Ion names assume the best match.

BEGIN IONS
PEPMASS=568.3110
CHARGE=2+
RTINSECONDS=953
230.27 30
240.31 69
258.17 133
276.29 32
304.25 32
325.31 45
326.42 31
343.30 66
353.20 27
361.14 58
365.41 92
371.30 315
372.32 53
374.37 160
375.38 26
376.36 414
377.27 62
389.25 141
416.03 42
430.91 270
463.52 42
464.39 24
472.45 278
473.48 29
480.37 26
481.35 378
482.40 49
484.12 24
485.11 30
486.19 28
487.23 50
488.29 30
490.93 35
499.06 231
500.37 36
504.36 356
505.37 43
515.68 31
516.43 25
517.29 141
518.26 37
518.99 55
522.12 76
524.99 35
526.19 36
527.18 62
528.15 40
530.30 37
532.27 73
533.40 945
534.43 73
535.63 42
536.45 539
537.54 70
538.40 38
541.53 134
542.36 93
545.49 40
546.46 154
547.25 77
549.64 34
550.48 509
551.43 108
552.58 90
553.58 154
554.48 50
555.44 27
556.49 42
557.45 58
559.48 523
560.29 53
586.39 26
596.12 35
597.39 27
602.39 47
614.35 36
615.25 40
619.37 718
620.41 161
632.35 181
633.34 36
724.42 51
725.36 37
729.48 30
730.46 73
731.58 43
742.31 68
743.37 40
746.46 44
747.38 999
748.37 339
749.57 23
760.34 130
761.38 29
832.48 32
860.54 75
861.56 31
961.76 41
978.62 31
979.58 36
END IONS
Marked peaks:
  376.36 y1
  504.36 y2
  619.37 y3
  747.38 y4
  374.37 y4²⁺
  860.54 y5
  430.91 y5²⁺
  481.35 y6²⁺
  389.25 b4
  517.29 b5
  632.35 b6
  760.34 b7
  602.39 y3-NH3
  729.48 y4-H2O
  730.46 y4-NH3
  365.41 y4-H2O²⁺
  472.45 y6-H2O²⁺
  258.17 b3-H2O
  371.30 b4-H2O
  614.35 b6-H2O
  615.25 b6-NH3
  559.48 prec-H2O²⁺
  372.32 b4-H2O M+1
  377.27 y1 M+1
  505.37 y2 M+1
  518.26 b5 M+1
  620.41 y3 M+1
  633.34 b6 M+1
  731.58 y4-NH3 M+1
  748.37 y4 M+1
  761.38 b7 M+1
  861.56 y5 M+1
Proposed sequence: SSTIQDQK[TMT6plex], 0.99
Elemental formula: C44[13C]4H83N12[15N]O18
Theoretical neutral mass: 1134.6084 Da
Explained intensity: 54%
Bonds covered: 6 of 7
Protein: Actin-binding protein WASF2 (WASF2, Q9Y6W5)
Location: 102-109
Taxon: Homo sapiens

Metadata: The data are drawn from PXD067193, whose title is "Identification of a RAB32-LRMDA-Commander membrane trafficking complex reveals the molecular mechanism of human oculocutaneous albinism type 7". Origin (species): Homo sapiens. Experimental condition: material: GFP-trap pulldown from cultured cells; treatment: GFP-trap pull-down; method: TMT 10plex, high-pH fractionated, SPS-MS3, Proteome Discoverer result file. The digestion used trypsin. Peptides were fragmented with CID. Fragment masses are of low resolution, good to about 0.5 m/z.